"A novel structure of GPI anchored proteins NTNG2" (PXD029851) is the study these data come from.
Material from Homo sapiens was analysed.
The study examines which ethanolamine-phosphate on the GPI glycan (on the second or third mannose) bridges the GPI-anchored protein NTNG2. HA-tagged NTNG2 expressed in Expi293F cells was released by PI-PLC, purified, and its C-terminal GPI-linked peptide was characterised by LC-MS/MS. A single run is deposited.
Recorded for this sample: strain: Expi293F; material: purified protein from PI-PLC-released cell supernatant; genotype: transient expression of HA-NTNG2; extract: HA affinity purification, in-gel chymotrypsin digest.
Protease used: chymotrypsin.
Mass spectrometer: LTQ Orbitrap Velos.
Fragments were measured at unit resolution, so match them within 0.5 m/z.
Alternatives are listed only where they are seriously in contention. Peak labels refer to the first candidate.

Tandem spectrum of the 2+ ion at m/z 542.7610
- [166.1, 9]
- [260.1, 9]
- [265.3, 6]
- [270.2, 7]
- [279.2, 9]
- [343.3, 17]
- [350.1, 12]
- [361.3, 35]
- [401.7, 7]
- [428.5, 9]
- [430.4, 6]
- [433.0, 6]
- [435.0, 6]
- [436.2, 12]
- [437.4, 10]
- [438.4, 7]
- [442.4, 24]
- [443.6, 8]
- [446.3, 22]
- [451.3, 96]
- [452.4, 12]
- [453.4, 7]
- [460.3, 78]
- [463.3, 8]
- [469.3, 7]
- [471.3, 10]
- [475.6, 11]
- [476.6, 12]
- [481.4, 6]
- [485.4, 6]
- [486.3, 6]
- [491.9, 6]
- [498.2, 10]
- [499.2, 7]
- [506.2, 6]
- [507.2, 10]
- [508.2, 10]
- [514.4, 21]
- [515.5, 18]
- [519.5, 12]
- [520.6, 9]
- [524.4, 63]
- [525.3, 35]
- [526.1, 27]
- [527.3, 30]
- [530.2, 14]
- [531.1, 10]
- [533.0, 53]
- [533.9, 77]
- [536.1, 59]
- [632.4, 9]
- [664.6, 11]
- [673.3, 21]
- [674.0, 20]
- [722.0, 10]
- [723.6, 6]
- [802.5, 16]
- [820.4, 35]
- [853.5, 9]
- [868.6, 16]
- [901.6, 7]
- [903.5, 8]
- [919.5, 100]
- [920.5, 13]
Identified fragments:
mz,ion
166.1,y1
260.1,a3
265.3,y2
270.2,b3-H2O
460.3,b9²⁺
527.3,b5-H2O
533.9,precursor-H2O²⁺
632.4,b6
802.5,b8-H2O
820.4,b8
868.6,y8
901.6,b9-H2O
919.5,b9
920.5,b9 13C
Shortlist:
1. TDAKESSTVF	0.99
Formula: C46H73N11O19 | Calculated monoisotopic mass: 1083.5084 Da | Error: -0.9 ppm | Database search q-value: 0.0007 | Source protein: Elongin-B (ELOB, Q15370) | Protein's organism: Homo sapiens | Order not fixed by the main ion series: T1-D2, A3-S6, S7-T8